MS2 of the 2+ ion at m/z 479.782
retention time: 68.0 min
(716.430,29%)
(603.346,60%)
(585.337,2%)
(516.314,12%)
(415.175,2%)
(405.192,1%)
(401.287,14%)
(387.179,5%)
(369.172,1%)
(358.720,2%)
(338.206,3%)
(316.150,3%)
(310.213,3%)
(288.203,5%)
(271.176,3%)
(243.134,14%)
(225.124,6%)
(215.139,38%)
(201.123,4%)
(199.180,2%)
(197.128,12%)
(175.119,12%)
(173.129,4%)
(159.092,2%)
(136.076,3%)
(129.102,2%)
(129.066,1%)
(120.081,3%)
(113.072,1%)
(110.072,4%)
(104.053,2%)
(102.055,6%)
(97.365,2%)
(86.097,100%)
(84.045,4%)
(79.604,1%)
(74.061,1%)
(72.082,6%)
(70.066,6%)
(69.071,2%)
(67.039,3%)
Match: ELISDILR [0.99]
PTMs: none
Formula: C42H75N11O14
Monoisotopic mass: 957.5495 Da
Bond coverage: 6 of 7
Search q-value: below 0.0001
Source protein: Nif-specific regulatory protein (Pden_4127, A1B9J7)
Protein's organism: Paracoccus denitrificans
Precursor neutral mass: 957.549 Da
Residues whose order the peaks leave open: E1-L2
What each peak is: 84.05: E-H2O immonium, 86.10: L/I immonium, 102.06: a1+, 173.13: internal IS-CO, 175.12: y1+, 201.12: internal IS, 215.14: a2+, 225.12: b2-H2O+, 243.13: b2+, 271.18: y2-NH3+, 288.20: y2+, 316.15: internal ISD, 338.21: b3-H2O+, 358.72: y6++, 401.29: y3+, 516.31: y4+, 585.34: y5-H2O+, 603.35: y5+, 716.43: y6+

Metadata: The sample comes from Paracoccus denitrificans SD1. Sample details: material: cells. The proteins were cleaved with trypsin. Recorded with HCD fragmentation (instrument: Orbitrap Exploris 480).